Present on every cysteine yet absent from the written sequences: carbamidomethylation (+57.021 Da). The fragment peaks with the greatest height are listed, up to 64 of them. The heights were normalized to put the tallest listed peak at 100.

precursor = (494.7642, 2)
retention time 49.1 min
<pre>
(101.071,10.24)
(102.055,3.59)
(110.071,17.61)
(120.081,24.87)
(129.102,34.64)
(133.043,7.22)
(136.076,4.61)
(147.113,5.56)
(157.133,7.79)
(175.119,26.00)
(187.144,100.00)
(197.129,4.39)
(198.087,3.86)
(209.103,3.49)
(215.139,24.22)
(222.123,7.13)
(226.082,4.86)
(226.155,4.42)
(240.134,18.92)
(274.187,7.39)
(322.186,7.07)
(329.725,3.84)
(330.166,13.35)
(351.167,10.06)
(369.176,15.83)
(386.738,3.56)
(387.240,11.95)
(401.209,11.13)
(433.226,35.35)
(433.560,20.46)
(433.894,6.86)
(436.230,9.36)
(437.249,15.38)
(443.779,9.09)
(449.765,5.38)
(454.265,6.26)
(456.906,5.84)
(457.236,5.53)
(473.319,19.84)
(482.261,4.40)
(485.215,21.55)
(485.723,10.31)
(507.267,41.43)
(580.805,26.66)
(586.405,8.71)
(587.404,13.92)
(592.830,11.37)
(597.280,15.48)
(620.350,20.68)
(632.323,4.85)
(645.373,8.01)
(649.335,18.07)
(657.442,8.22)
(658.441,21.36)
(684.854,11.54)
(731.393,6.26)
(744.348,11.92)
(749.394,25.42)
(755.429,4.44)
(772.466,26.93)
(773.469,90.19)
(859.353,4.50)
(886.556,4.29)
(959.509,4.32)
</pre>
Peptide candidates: {"[Gln->pyro-Glu]-QKEIANFR": "confident"}
Intensity explained: 26%; Bonds covered: 6 of 7; Order not fixed by the main ion series: Q1-K2
Peak identities: {"101.071": "imm(Q)", "102.055": "imm(E)", "120.081": "imm(F)", "175.119": "y1", "222.123": "b2-H2O", "240.134": "b2", "322.186": "y2", "351.167": "b3-H2O", "369.176": "b3", "436.230": "y3", "454.265": "a4", "482.261": "b4", "507.267": "y4", "620.350": "y5", "649.335": "b6-H2O", "749.394": "y6"}
Likely co-fragmented peptide: TLDALGLRK (2+, m/z 493.80): y1 147.113, b2 215.139, b3 330.166, y4 473.319, y5 586.405, y6 657.442, y7 772.466

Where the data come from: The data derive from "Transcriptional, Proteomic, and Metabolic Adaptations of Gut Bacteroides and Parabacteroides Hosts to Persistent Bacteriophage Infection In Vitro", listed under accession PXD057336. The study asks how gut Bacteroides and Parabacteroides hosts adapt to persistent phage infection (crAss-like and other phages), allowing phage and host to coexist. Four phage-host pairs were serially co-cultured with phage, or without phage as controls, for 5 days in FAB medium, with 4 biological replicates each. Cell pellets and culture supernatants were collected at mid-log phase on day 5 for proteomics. The proteins were cleaved with trypsin. Fragmentation was carried out by HCD, with Orbitrap Exploris 480 as the instrument.